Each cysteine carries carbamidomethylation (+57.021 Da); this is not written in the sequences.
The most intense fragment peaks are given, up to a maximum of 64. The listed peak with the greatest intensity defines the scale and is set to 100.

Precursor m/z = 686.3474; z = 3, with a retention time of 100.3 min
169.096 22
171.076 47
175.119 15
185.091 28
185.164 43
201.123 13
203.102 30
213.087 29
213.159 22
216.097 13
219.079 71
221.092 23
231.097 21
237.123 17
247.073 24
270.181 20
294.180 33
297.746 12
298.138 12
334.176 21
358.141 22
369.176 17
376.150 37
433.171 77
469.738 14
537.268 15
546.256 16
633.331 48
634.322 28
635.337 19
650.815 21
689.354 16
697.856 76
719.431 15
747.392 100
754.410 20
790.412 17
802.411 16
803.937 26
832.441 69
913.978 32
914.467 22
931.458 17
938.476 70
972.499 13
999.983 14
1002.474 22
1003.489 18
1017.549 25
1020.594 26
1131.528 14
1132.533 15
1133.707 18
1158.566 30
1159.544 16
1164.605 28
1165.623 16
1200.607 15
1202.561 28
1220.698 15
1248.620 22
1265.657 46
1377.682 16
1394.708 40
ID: ETYGLVETFNLRPNEFK
Probability: 99%
PTMs: none | Chemical formula: C94H141N23O29 | Theoretical neutral mass: 2056.0266 Da | Intensity explained: 55% | From protein: ATP synthase mitochondrial F1 complex assembly factor 1 (ATPAF1, Q5TC12) | Residues: 286-302 | Taxon: Homo sapiens | Order not shown by the fragments: E1-T2, N10-L11, N14-E15, F16-K17
Assignments: int(LV-CO) (185.164); a2 (203.102); b2-H2O (213.087); int(LV) (213.159); int(YG) (221.092); b2 (231.097); int(GLV) (270.181); y2 (294.180); int(YGL) (334.176); b3-H2O (376.150); b4-H2O (433.171); y4 (537.268); b5-H2O (546.256); y10^2+ (633.331); y5 (634.322); y11-NH3^2+ (689.354); y11^2+ (697.856); y12^2+ (747.392); y6 (790.412); y13^2+ (803.937); y14^2+ (832.441); y15^2+ (913.978); y8 (1017.549); y9 (1164.605); y10-NH3 (1248.620); y10 (1265.657); y11-NH3 (1377.682); y11 (1394.708)

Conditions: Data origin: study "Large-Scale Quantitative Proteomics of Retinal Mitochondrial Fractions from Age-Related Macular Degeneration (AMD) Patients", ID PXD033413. The sample analysed here came from Homo sapiens. Conditions of this sample: material: retinal pigment epithelium, organelle-enriched fraction; clinical group: early AMD (Minnesota Grading System stage 2). The proteins underwent trypsin digestion. Mass spectrometer used: Orbitrap Fusion Lumos.